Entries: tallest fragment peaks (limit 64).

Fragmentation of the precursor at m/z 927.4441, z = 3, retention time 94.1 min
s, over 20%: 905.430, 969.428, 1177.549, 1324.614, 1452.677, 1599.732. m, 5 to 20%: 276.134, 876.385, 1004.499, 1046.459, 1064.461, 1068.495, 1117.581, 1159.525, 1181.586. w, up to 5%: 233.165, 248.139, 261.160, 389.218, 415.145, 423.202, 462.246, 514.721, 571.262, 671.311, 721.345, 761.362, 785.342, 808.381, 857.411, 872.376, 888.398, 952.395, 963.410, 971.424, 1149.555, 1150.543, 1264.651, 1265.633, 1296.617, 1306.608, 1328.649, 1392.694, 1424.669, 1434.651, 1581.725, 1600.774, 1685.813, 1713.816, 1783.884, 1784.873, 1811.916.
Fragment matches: {"785.34": "y6+", "872.38": "y7+ +S", "969.43": "y8+ +P", "1068.50": "y9+ +V", "1181.59": "y10+ +L", "1328.65": "y11+ +F", "462.25": "b4+", "761.36": "b7+ +PSD", "876.39": "b8+ +D", "963.41": "b9+ +S", "1064.46": "b10+ +T", "1177.55": "b11+ +L", "1324.61": "b12+ +F", "1452.68": "b13+ +Q", "1599.73": "b14+ +F", "721.35": "y6-CH4SO+", "808.38": "y7-CH4SO+", "905.43": "y8-CH4SO+", "952.40": "y8-NH3+", "1004.50": "y9-CH4SO+", "1117.58": "y10-CH4SO+", "1264.65": "y11-CH4SO+", "1046.46": "b10-H2O+", "1306.61": "b12-H2O+", "1581.73": "b14-H2O+", "1149.56": "a11+", "1296.62": "a12+", "233.17": "int(LF-CO)", "248.14": "int(FQ-CO)", "261.16": "int(LF)", "276.13": "int(FQ)", "389.22": "int(LFQ)", "415.15": "int(PSDD)", "423.20": "int(FQF)"}
Suggested sequence: SAFRPSDDSTLFQFLVPSNMM[Oxidation]FAR [0.55]; else SAFRPSDDSTLFQFLVPSNM[Oxidation]MFAR [0.40]
Source protein: Glycoside hydrolase family 125 protein (SMACR_07631, A0A8S8ZT88)
Location: 308-331
Taxon: Sordaria macrospora

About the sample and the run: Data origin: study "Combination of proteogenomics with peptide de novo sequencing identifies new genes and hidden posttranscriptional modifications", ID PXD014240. Species sampled: Sordaria macrospora. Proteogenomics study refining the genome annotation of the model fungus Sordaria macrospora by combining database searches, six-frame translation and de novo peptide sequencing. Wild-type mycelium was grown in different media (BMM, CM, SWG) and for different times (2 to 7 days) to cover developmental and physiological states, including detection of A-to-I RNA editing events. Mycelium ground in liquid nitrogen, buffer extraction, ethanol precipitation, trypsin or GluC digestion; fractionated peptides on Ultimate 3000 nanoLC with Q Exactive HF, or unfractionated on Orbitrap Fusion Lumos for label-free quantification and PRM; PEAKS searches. Conditions of this sample: strain: R19027 (wild type); genotype: wild type; genome: PRJNA391581; material: mycelium; time: 7 days; medium: BMM liquid medium; method: trypsin digestion, pH 8. Digestion was done with trypsin.